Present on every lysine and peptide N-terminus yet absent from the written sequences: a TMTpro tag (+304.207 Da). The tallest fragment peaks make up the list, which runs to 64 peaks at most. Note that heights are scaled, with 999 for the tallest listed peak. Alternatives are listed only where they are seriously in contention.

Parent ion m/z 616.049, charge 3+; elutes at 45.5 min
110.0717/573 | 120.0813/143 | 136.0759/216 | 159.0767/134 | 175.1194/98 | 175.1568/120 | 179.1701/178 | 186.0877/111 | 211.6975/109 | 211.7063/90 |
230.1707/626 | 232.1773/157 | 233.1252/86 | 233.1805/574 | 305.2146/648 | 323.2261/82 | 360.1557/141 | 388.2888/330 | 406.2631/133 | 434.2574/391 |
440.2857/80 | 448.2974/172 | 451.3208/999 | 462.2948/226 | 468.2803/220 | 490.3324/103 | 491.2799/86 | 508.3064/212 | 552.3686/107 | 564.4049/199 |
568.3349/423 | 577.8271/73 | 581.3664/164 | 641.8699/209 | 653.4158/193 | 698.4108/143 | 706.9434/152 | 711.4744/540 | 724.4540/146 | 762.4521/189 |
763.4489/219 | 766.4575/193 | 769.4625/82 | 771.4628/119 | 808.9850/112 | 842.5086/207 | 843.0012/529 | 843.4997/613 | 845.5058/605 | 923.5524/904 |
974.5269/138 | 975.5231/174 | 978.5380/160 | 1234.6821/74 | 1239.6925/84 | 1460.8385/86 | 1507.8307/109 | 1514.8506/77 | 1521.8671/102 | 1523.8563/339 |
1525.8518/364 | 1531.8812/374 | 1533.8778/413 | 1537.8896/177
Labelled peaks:
y1 +K	451.3208
y2 +I	564.4049
y3 +F	711.4744
y5 +PD	923.5524
y7^2 +GK	706.9434
b1 +E	434.2574
b2 +G	491.2799
b3^2 +K	462.2948
b5^2 +PD	568.3349
b6^2 +F	641.8699
b7^2 +I	698.4108
a1	406.2631
internal PDF	360.1557
imm. F	120.0813
intact tag	305.2146
Proposed peptide: EGKPDFIK
ID confidence: 99%
PTMs: only the fixed ones; Chemical formula: C67[13C]21H143N13[15N]6O22; Organism: Mus musculus; Measured neutral mass: 1845.125 Da; Order taken from the database: P4-D5

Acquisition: The sample comes from Mus musculus. Experimental condition: material: whole brain. Protein cleavage by trypsin. The mass spectrometer used was Q Exactive HF-X, with HCD as the fragmentation method.